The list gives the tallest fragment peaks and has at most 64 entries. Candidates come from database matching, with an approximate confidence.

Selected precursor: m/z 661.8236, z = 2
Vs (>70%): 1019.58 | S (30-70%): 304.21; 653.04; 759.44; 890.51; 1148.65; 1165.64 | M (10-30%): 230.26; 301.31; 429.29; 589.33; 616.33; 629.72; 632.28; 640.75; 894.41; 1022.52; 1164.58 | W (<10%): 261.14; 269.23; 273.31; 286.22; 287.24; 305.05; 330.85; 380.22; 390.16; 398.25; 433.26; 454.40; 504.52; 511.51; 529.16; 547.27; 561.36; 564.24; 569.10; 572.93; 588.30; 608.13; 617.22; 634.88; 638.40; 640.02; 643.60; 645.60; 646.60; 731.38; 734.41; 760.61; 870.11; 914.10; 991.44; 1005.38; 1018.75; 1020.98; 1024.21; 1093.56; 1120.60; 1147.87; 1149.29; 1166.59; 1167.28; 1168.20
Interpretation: (tmt)-AQC(cam)AVMEER (near certain, 99%)
PTMs: a TMT 6/10/11-plex tag on the N-terminus and carbamidomethylation on C3; Calculated mass: 1321.6321 Da; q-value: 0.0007; Protein match: Uncharacterized protein (PAPYR_341, A0ABQ8UZ97); Taxon: Paratrimastix pyriformis; Neutral mass: 1321.633 Da
Fragment matches:
a1 273.31
y2-H2O 286.22
y2-NH3 287.24
b1 301.31
y2 304.21
b2 429.29
y3 433.26
y4-NH3 547.27
a3 561.36
y4 564.24
b3 589.33
parent-H2O^2 653.04
y6 734.41
b5 759.44
b5 isotope 760.61
b6 890.51
y7 894.41
y8-NH3 1005.38
b7 1019.58
y8 1022.52
a8 1120.60
b8 1148.65

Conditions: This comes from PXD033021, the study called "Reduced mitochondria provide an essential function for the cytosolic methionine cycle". Species: Paratrimastix pyriformis. The sample: material: cells; tmt channels: differential centrifugation subcellular fractions (LOPIT). Enzyme used for proteolysis: trypsin. Acquisition details: instrument Orbitrap Fusion, fragmentation CID. Fragments were measured at unit resolution, so match them within 0.5 m/z.